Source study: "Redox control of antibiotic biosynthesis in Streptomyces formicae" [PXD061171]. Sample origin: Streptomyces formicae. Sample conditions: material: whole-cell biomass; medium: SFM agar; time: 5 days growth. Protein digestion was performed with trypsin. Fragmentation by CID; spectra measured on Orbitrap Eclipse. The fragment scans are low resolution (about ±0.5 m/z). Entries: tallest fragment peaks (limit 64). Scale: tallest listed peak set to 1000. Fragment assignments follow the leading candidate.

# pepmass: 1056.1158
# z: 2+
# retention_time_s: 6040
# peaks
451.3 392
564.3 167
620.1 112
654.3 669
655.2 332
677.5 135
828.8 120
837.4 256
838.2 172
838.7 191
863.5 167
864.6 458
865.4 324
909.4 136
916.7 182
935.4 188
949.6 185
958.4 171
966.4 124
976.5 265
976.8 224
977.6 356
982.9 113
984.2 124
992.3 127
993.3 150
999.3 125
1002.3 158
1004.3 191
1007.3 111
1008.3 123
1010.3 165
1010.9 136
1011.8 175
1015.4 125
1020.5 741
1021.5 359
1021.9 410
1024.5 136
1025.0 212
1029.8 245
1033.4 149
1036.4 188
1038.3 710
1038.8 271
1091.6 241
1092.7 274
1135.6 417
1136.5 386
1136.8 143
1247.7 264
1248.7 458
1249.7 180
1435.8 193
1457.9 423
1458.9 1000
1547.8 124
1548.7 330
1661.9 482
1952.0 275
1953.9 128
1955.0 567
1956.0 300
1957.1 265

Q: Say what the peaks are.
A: y1+ +K(tmtpro) at 451.3; y2+ +L at 564.3; y3+ +L at 677.5; y5+ +GE at 863.5; y6+ +L at 976.5; y7+ +D at 1091.6; y9+ +GV at 1247.7; y11+ +PI at 1457.9; b3+ +(tmtpro)-GYE at 654.3; b5+ +PI at 864.6; b7+ +GV at 1020.5; b8+ +D at 1135.6; b9+ +L at 1248.7; b12+ +GEL at 1547.8; b3+ 13C at 655.2; b5+ 13C at 865.4; b7+ 13C at 1021.5; b9+ 13C at 1249.7

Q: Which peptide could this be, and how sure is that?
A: (tmtpro)-GYEPIGVDLGELLK(tmtpro) [99%]

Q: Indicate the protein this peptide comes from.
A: NG,NG-dimethylarginine dimethylaminohydrolase 1 (KY5_2281, A0A291Q6F3), residues 233 to 246.

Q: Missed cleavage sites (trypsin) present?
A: There are none.

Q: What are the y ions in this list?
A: y1, y2, y3, y5, y6, y7, y9 and y11.

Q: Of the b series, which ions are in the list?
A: b3, b5, b7, b8, b9 and b12.